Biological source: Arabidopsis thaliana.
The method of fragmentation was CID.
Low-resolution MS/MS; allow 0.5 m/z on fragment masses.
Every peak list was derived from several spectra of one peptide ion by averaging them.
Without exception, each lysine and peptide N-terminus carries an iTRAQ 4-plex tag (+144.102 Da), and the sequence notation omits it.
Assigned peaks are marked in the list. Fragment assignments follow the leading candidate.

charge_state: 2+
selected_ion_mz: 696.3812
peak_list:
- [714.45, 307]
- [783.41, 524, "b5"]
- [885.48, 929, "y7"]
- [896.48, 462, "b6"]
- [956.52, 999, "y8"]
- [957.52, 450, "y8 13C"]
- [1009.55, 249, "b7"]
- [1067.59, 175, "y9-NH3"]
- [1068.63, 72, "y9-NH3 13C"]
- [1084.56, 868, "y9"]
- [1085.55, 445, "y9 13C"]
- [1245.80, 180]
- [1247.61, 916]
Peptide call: YQAFELIHAR
Estimated confidence: 99%
Mods: only the fixed ones
Molecular formula: C62[13C]3H98N17[15N]O16
Monoisotopic mass: 1390.7479 Da
From protein: Chlorophyll a-b binding protein CP26, chloroplastic (LHCB5, Q9XF89)
Location: 110-119
Order not shown by the fragments: F4-E5, H8-R10